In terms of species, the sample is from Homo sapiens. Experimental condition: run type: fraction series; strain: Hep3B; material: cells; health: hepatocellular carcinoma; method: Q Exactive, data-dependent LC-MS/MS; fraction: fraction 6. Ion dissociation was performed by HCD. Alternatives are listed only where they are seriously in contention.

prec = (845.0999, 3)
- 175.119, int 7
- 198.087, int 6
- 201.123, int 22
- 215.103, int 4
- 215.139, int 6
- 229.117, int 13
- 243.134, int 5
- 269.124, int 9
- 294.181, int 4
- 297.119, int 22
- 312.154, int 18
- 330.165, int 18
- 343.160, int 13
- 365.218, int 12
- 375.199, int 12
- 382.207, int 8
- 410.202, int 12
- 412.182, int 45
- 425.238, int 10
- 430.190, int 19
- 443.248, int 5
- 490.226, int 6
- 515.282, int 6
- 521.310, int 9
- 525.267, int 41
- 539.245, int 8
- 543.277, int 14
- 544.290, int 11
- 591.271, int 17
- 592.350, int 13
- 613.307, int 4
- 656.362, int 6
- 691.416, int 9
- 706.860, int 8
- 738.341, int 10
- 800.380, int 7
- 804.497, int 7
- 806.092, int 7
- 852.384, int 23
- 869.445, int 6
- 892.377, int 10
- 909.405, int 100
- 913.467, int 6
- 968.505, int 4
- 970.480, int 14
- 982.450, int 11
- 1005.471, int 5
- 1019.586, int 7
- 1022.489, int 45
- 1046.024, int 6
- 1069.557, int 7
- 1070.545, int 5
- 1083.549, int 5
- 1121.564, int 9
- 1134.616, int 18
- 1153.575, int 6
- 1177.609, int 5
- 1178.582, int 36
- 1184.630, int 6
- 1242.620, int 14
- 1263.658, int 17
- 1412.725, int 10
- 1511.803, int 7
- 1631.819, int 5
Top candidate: DITLTN[Deamidated]DKPATAIGVIGNFTDAER - 0.99
Modifications: deamidation on N6; Precursor error: +2.8 ppm; Bonds covered: 17 of 23; From protein: Kinesin-1 heavy chain (KIF5B, P33176); Protein positions: 395-418; Taxon: Homo sapiens; Precursor neutral mass: 2532.278 Da; Residues the ladder does not order: D1-I2, N6-K8, P9-A10, T11-A12, A22-E23
Peak identities: 175.119 -> y1, 201.123 -> a2, 215.139 -> internal IT, 229.117 -> b2, 312.154 -> b3-H2O, 330.165 -> b3, 375.199 -> y3, 425.238 -> b4-H2O, 443.248 -> b4, 490.226 -> y4, 544.290 -> b5, 591.271 -> y5, 613.307 -> b12-NH3(2+), 706.860 -> b14(2+), 738.341 -> y6, 852.384 -> y7, 892.377 -> y8-NH3, 909.405 -> y8, 1005.471 -> y9-NH3, 1022.489 -> y9, 1046.024 -> y20(2+), 1070.545 -> b10, 1121.564 -> y10, 1153.575 -> b11-H2O, 1178.582 -> y11, 1242.620 -> b12, 1412.725 -> b14, 1511.803 -> b15, 1631.819 -> y16